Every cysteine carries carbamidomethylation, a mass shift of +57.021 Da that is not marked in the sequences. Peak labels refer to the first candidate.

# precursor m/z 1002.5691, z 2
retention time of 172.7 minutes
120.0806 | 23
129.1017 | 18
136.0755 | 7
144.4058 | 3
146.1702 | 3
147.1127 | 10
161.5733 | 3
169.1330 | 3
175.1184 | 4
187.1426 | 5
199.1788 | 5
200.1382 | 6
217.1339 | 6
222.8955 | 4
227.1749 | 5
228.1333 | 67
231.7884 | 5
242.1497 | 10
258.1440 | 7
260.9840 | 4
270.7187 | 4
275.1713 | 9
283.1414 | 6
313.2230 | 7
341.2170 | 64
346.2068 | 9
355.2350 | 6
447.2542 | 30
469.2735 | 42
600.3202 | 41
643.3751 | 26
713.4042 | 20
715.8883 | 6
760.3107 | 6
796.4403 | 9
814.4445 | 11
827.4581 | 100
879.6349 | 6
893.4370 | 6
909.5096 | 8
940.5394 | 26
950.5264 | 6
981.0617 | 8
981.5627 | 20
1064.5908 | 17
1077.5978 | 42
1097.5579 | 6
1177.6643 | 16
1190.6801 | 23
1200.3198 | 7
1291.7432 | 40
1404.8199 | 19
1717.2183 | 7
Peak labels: 129.1017 y1-H2O, 147.1127 y1, 199.1788 internal LL-CO, 200.1382 a2, 227.1749 internal LL, 228.1333 b2, 242.1497 internal LQ, 258.1440 y2-NH3, 275.1713 y2, 313.2230 a3, 341.2170 b3, 346.2068 y3, 355.2350 internal LLQ, 447.2542 y4, 469.2735 b4, 600.3202 b5, 643.3751 y6, 713.4042 b6, 796.4403 b7-H2O, 814.4445 b7, 827.4581 y8, 909.5096 b8-H2O, 940.5394 y9, 1064.5908 b9, 1077.5978 y10, 1177.6643 b10, 1190.6801 y11, 1291.7432 y12, 1404.8199 y13
Matches:
#1 (carb)-ALLQMITIHLPSPVTAQK (very high)
PTMs: carbamylation on the N-terminus | Theoretical neutral mass: 2003.1238 Da | Matched intensity: 81% | Protein: Elongation factor 2 (EEF2, P13639) | Protein positions: 349-366 | Observed mass: 2003.124 Da | Order taken from the database: A1-L2, P11-S12, P13-V14

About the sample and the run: organism=Homo sapiens. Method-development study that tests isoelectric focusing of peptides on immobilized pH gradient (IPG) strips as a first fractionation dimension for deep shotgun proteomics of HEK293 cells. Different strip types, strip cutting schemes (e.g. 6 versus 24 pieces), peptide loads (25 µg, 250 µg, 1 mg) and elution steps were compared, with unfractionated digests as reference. Sample details: run type: fraction series; strain: HEK293; material: cells; dose: 1 mg peptide; fraction: 06. Fragmented by HCD.